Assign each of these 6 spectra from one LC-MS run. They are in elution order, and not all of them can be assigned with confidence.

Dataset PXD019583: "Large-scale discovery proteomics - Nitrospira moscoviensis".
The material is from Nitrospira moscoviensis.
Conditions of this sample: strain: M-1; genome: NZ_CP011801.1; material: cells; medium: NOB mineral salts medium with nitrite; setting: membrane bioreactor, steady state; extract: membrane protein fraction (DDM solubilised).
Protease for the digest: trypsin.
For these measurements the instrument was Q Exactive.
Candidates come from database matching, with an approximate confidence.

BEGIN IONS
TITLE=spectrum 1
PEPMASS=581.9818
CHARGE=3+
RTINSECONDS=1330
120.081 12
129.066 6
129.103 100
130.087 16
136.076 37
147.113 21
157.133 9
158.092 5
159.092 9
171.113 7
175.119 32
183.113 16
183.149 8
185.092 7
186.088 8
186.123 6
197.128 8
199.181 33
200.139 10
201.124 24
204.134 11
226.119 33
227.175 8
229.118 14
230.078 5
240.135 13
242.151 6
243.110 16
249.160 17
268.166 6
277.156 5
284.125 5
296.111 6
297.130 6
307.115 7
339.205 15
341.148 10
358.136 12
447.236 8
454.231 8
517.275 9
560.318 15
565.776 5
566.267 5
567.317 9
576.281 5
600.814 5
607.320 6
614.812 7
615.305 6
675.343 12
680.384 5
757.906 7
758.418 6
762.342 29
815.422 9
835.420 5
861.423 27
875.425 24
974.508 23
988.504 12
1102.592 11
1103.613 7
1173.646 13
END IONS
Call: LDGGQVAKLWDEQKR via the M+1 peak, 99%
Molecular formula: C76H123N23O24
Source protein: Lipoprotein (NITMOv2_1444, A0A0K2GA76)
Fragment assignments: y1 = 175.119; y6 = 861.423; a2 = 201.124; y7 = 974.508; int(GGQ) = 243.110; y4 = 560.318; b2 = 229.118; y9 = 1173.646; int(DGGQ) = 358.136; y5 = 675.343; y8 = 1102.592; y14++ = 815.422; immonium W = 159.092; y13++ = 757.906; y1-NH3 = 158.092; int(DGG) = 230.078

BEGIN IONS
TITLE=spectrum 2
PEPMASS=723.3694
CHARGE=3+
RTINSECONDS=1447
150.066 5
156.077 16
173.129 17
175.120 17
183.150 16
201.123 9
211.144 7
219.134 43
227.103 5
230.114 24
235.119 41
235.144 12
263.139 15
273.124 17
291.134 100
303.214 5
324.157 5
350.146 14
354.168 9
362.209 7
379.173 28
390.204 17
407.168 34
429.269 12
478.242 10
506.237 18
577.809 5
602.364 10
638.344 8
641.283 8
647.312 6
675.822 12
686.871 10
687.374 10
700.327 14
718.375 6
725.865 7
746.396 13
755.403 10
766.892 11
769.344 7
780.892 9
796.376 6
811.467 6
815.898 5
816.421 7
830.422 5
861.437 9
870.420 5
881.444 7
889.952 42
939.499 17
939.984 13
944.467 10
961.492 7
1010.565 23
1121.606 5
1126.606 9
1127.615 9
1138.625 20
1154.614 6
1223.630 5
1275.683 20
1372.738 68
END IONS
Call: [Formyl]-VYVGPDHPHQAQRPEPISL, 80%; else none of these, 20%
Fragment assignments: b2 = 291.134; y12 = 1372.738; y2 = 219.134; y16++ = 889.952; int(HP) = 235.119; int(GPDH) = 407.168; y9 = 1010.565; y10 = 1138.625; y11 = 1275.683; b2-H2O = 273.124; b3 = 390.204; int(PI-CO) = 183.150; a2 = 263.139; int(PDH) = 350.146; y13-H2O++ = 746.396; y4 = 429.269; y13++ = 755.403; y12++ M+1 = 687.374; y12++ = 686.871; y2-H2O = 201.123; y15++ = 861.437; y11++ = 638.344; a3 = 362.209; int(PI) = 211.144; y16-NH3++ = 881.444; y7 = 811.467; int(PHQAQR) = 718.375; b15++ = 870.420; y10-NH3 = 1121.606; int(PE) = 227.103; int(PEP) = 324.157

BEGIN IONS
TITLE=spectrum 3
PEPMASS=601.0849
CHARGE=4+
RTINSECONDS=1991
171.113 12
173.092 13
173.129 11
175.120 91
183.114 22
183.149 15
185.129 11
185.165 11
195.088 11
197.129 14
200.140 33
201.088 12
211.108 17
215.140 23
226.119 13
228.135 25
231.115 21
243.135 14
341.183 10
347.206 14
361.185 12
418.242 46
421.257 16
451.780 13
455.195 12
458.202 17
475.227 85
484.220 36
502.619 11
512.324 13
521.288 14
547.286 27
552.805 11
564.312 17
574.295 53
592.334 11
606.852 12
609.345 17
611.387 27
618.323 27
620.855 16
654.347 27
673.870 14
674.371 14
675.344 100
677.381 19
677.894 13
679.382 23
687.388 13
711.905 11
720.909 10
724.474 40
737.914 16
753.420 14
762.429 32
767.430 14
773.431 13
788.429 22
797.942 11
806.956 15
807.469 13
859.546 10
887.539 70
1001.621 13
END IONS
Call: HGINVAHIREIISTAIGAEAATR via the M+1 peak, 99%
Molecular formula: C103H174N34O32
Source protein: Cation efflux system protein CzcA (czcA, A0A0K2GDU9)
Fragment assignments: y7 = 675.344; y1 = 175.120; y4 = 418.242; b14-H2O++ = 762.429; y5 = 547.286; y6 = 618.323; y8 = 788.429; b10++ = 564.312; int(VAHI) = 421.257; b11++ = 620.855; b15++ = 806.956; y3 = 347.206; b5 = 521.288; int(IREI) = 512.324; b2 = 195.088; b13-H2O++ = 711.905; b15-H2O++ = 797.942; b13++ = 720.909

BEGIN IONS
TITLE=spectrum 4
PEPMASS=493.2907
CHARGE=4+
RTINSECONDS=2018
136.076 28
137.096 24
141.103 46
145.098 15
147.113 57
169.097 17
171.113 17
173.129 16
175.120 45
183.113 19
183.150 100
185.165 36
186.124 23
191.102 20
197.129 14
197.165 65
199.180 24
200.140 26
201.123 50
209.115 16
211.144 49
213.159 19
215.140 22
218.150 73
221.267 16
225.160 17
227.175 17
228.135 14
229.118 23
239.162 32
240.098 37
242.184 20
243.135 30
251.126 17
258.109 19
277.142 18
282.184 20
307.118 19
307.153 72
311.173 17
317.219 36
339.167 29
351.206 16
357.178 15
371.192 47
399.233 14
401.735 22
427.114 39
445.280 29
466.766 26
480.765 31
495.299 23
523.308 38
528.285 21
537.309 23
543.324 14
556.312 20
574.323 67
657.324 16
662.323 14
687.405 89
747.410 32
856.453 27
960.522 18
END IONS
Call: K[Carbamidomethyl]ISSMKDLLPILEQVAK, 35%; else [Carbamidomethyl]-KISSMKDLLPILEQVAK, 30%; else KISSMK[Carbamidomethyl]DLLPILEQVAK, 10%; else none of these, 25%
Same sequence; the site is what is uncertain.
Fragment assignments (first sequence): y6 = 687.405; y2 = 218.150; y5 = 574.323; y1 = 147.113; y2-NH3 = 201.123; int(LEQ) = 371.192; b2-H2O++ = 141.103; y3 = 317.219; b8++ = 480.765; int(EQV-H2O) = 339.167; y4 = 445.280; y2-H2O = 200.140; b9++ = 537.309; b2-NH3 = 282.184; y5-H2O = 556.312; b8 = 960.522; int(EQV) = 357.178; b4-H2O++ = 228.135

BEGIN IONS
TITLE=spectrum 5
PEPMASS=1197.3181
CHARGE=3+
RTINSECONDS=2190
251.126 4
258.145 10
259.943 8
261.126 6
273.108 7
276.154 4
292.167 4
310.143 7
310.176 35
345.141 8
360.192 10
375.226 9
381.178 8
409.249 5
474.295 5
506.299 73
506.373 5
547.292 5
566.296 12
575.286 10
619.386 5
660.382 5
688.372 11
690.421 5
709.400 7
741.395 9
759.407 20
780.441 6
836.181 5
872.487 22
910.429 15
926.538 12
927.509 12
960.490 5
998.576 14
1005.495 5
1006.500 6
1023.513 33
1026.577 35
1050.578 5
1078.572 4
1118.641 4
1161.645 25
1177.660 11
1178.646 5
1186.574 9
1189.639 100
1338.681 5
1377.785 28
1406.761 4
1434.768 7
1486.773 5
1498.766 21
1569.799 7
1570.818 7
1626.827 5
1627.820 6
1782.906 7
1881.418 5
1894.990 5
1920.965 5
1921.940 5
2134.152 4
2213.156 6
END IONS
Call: RPLNVEAFVYPPDAGKTNEIPYGSGLIAIPVYK via the M+1 peak, 80%; else RPLNVEAFVYPPDAGKTN[Deamidated]EIPYGSGLIAIPVYK, 5%
The 1 Da shift has two readings: isotope or deamidation.
Source protein: ATP citrate lyase, alpha subunit (aclA, A0A0K2G940)
Fragment assignments (first sequence): b10 = 1189.639; y4 = 506.299; y2 = 310.176; b9 = 1026.577; y13 = 1377.785; a10 = 1161.645; b13 = 1498.766; a9 = 998.576; b8 = 927.509; int(PPDAGK) = 566.296; int(PYGSGL) = 575.286; int(VYP) = 360.192; int(SGL) = 258.145; int(TNE) = 345.141; int(PPDA) = 381.178; b6 = 709.400; int(PPD) = 310.143; b14 = 1569.799; b15 M+1 = 1627.820; b7 = 780.441; int(YP) = 261.126; y6 = 690.421; y5 = 619.386; b15 = 1626.827; y3 = 409.249; y2-H2O = 292.167

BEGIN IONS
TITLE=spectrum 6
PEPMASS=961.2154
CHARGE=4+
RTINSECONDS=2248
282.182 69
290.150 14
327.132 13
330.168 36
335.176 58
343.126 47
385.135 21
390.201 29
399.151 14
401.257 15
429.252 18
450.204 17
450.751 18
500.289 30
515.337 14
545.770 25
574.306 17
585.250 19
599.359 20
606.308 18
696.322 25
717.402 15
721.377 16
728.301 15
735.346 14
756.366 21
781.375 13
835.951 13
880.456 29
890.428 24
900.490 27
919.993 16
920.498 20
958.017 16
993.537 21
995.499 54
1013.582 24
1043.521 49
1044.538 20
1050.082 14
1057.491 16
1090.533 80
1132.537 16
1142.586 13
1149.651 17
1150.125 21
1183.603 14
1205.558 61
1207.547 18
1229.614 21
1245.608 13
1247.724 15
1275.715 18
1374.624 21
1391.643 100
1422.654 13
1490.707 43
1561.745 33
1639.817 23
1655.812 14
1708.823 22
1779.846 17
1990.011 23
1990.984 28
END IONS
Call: SLETGDANDTQFKAGMSVPIAFAVWDGANIERN[Deamidated]GMK, 85%; else none of these, 15%
Molecular formula: C166H257N45O56S2
Source protein: Putative Nitrite oxidoreductase, membrane subunit (NITMOv2_3624, A0A0K2GGE5)
Fragment assignments: y12 = 1391.643; y10 = 1090.533; int(PIA) = 282.182; y11 = 1205.558; y3 = 335.176; y18++ = 995.499; y13 = 1490.707; b3 = 330.168; y14 = 1561.745; int(PIAFA) = 500.289; y10++ = 545.770; y12++ = 696.322; y16++ = 890.428; y15 = 1708.823; y12-NH3 = 1374.624; int(PIAFAV) = 599.359; b6-H2O = 585.250; int(PIAF) = 429.252; y5 = 606.308; y4 = 450.204; y16 = 1779.846; b22-NH3++ = 1132.537; int(AFA) = 290.150; y6 = 735.346; y14++ = 781.375